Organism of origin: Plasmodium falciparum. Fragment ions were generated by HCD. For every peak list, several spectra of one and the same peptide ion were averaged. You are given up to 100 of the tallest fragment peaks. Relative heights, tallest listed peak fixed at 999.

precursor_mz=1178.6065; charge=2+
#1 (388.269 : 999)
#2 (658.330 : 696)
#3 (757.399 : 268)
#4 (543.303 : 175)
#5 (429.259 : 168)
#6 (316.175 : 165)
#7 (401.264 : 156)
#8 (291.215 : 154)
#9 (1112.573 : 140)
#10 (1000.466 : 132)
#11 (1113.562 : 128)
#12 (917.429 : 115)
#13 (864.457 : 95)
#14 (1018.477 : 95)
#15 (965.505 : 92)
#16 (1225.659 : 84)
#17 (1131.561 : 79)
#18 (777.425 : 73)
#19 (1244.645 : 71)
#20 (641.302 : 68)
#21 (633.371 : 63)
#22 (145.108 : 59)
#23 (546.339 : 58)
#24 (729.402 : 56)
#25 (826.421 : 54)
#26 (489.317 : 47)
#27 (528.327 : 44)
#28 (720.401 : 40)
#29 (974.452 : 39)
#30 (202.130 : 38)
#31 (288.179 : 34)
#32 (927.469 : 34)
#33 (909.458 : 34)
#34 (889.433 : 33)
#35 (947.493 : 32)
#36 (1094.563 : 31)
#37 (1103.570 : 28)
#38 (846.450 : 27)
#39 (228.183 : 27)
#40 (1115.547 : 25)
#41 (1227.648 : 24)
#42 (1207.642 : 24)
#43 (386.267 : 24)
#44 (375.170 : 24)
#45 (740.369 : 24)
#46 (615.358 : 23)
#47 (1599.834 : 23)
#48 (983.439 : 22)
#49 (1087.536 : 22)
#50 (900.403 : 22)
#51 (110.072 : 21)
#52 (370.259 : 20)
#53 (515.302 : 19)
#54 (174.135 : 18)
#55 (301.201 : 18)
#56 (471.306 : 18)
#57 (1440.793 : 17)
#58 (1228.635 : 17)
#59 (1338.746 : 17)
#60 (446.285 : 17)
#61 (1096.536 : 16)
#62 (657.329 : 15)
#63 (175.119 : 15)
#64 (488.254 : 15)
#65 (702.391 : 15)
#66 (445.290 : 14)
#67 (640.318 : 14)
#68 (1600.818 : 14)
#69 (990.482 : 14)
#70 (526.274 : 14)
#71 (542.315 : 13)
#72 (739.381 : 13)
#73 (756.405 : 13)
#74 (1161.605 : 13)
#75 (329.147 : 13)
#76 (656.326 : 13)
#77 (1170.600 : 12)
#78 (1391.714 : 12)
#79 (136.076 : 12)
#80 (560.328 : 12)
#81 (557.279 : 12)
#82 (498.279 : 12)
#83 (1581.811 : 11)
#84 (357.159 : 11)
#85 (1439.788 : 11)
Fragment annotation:
mz,ion
291.215,y1 +K[iTRAQ4plex]
388.269,y2 +P
489.317,y3 +T
546.339,y4 +G
633.371,y5 +S
720.401,y6 +S
777.425,y7 +G
864.457,y8 +S
965.505,y9 +T
1112.573,y10 +F
1225.659,y11 +I
1338.746,y12 +I
1439.788,y13 +T
1599.834,y14 +C[Carbamidomethyl]
202.130,b1 +[iTRAQ4plex]-G
316.175,b2 +N
429.259,b3 +L
543.303,b4 +N
658.330,b5 +D
757.399,b6 +V
917.429,b7 +C[Carbamidomethyl]
1018.477,b8 +T
1131.561,b9 +I
1244.645,b10 +I
1391.714,b11 +F
370.259,y2-H2O
471.306,y3-H2O
528.327,y4-H2O
615.358,y5-H2O
702.391,y6-H2O
846.450,y8-H2O
947.493,y9-H2O
1094.563,y10-H2O
1207.642,y11-H2O
1581.811,y14-H2O
526.274,b4-NH3
640.318,b5-H2O
641.302,b5-NH3
739.381,b6-H2O
740.369,b6-NH3
900.403,b7-NH3
1000.466,b8-H2O
174.135,a1
288.179,a2
401.264,a3
515.302,a4
729.402,a6
889.433,a7
990.482,a8
1103.570,a9
329.147,NDV internal
357.159,C[Carbamidomethyl]TI-H2O internal
375.170,C[Carbamidomethyl]TI internal
488.254,C[Carbamidomethyl]TII internal
145.108,whole tag
1113.562,y10 13C
1440.793,y13 13C
1600.818,y14 13C
Top hit: [iTRAQ4plex]-GNLNDVC[Carbamidomethyl]TIIFTSGSSGTPK[iTRAQ4plex]
Chance of being right: 99%
Other candidates: none found
Mods: an iTRAQ 4-plex tag on the N-terminus, carbamidomethylation on C7 and an iTRAQ 4-plex tag on K20
Calculated monoisotopic mass: 2355.1984 Da
Explained intensity: 90%
Cleavages seen: 19 of 19
Order taken from the database: none